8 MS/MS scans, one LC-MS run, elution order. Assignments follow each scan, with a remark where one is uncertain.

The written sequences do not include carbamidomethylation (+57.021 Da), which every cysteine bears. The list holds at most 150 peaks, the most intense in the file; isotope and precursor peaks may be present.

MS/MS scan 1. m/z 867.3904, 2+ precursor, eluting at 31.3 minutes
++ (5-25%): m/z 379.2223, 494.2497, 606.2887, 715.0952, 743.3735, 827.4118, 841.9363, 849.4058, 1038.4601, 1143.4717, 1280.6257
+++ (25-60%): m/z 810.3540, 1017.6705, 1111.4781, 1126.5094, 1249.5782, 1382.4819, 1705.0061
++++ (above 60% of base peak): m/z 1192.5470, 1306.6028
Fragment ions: y10 1038.4601; y12 +PG 1192.5470; y13 +G 1249.5782; y14 +G 1306.6028; y18^2+ 810.3540; b12-NH3 849.4058
Suggested sequence: GGQGGAGGPGGLGGPM(diox)DFGR
Confidence: doubtful, 35%
Close rivals: none

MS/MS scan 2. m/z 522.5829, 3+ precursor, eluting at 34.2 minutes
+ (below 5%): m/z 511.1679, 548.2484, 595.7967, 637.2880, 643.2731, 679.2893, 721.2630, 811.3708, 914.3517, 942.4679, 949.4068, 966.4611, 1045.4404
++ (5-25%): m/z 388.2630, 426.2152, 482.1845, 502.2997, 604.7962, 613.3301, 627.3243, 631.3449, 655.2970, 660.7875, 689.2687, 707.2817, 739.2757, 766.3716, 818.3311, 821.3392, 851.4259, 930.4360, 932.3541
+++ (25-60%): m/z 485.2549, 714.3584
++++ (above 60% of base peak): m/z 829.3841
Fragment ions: y4 388.2630; y5 +N 502.2997; y6 +E(al) 655.2970; y8 +PV 851.4259; y8^2+ 426.2152; y9 +D 966.4611; y10^2+ +E 548.2484; y11^2+ +L 604.7962; y6-H2O 637.2880; y9-NH3 949.4068; y11-H2O^2+ 595.7967; y12-NH3^2+ 660.7875
Suggested sequence: EVELEDPVENIGAK with an aluminium ion in place of three protons (+23.958 Da); the site is not settled
Confidence: fairly confident, 90%
Close rivals: none

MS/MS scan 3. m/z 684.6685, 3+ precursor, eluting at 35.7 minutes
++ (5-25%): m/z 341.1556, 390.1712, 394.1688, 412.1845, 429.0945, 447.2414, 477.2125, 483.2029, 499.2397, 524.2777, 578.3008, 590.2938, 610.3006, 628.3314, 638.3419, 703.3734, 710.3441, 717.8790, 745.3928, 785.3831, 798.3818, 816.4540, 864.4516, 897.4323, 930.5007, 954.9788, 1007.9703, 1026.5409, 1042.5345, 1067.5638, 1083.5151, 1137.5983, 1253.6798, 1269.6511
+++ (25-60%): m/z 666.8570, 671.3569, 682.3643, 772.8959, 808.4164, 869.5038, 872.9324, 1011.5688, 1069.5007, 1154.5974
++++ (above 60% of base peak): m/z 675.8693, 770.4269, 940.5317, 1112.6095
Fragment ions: y3 +HAY 390.1712; y4 +S 477.2125; y5 +L 590.2938; y6 +L 703.3734; y7 +L 816.4540; y8 +N 930.5007; y9 +H 1067.5638; y10 +S 1154.5974; y11 +V 1253.6798; y13^2+ +YQ 772.8959; y14^2+ +A 808.4164; y15^2+ +E 872.9324; y12-H2O^2+ 682.3643
Suggested sequence: SGYEAYQVSHNLLLSHAY
Confidence: confident, 99%
Close rivals: none
Share of listed intensity explained: 25% | Bond coverage: 12 of 17

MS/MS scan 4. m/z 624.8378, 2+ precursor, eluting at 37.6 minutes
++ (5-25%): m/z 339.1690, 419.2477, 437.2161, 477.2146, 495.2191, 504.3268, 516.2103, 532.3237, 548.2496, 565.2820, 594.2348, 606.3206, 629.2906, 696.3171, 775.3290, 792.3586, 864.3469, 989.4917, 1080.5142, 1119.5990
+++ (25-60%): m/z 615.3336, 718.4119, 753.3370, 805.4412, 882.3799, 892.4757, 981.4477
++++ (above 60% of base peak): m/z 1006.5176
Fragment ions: y3 +LMR 419.2477; y4 +I 532.3237; y5 +W 718.4119; y6 +S 805.4412; y7 +S 892.4757; y8 +N 1006.5176; y9 +L 1119.5990; y8-NH3 989.4917; b3-NH3 339.1690; parent-H2O^2+ 615.3336
Suggested sequence: QLNSSWILMR with an M+1 precursor
Confidence: confident, 99%
Close rivals: none
Share of listed intensity explained: 53% | Bond coverage: 7 of 9

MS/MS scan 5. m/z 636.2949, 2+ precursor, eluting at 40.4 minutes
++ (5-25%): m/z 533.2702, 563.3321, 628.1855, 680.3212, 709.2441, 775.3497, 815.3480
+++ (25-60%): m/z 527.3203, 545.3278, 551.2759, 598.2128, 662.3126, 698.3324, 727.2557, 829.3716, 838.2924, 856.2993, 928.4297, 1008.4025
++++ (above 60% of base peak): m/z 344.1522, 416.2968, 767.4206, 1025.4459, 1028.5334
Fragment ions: y5 545.3278; y6 +E(al) 698.3324; y7 +M 829.3716; b6 727.2557; b7 +E 856.2993; y5-H2O 527.3203; y6-H2O 680.3212; y9-H2O 1025.4459; b6-H2O 709.2441; b7-H2O 838.2924; b9-H2O 1008.4025
Suggested sequence: DLDVMEELGVK with an aluminium ion in place of three protons (+23.958 Da); the site is not settled
Confidence: fairly confident, 90%
Close rivals: none

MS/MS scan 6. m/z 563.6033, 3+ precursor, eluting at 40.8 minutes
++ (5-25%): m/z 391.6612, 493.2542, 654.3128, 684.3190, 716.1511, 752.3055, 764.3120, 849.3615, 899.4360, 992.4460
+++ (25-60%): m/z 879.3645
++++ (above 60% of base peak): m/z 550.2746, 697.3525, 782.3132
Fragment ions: y4 493.2542; y5 +G 550.2746; y6 +F 697.3525; b7 782.3132; b8 +P 879.3645; b9 +L 992.4460; b7-H2O 764.3120
Suggested sequence: IVLDSDDPLFGGFNR and an aluminium ion in place of three protons (+23.958 Da), position not fixed by the fragments
Confidence: tentative, 40%
Close rivals: none

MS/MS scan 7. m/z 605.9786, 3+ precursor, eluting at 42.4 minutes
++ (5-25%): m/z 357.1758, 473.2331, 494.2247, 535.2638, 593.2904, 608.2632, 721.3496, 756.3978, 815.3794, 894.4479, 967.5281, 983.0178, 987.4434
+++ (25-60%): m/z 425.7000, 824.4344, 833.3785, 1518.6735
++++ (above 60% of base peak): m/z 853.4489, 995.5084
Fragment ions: y6 756.3978; y7 +P 853.4489; b5 494.2247; b6 +V 593.2904; b7 +Q 721.3496; int. VQE 357.1758
Suggested sequence: LGVAEVQELPFFDTVK with an aluminium ion in place of three protons (+23.958 Da) (unlocalised)
Confidence: tentative, 40%
Close rivals: none

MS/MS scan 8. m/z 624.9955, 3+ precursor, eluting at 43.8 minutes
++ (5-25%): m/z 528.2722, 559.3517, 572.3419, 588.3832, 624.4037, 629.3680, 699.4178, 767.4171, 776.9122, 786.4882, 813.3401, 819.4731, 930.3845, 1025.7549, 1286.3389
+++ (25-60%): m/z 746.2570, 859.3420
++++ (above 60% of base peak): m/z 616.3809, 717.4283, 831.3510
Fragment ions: y5 559.3517; y6 +G 616.3809; y7 +T 717.4283; b6 746.2570; b7 +I 859.3420; b8 +A 930.3845; y7-H2O 699.4178; a7 831.3510
Suggested sequence: SQYLDDIAILTGATVIR with an aluminium ion in place of three protons (+23.958 Da) (unlocalised)
Confidence: tentative, 40%
Close rivals: none

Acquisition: The sample was taken from Arabidopsis thaliana. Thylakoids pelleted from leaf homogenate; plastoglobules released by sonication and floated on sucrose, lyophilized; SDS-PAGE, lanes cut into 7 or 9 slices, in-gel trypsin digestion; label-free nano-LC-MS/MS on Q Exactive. enzyme=trypsin. Instrument: Q Exactive.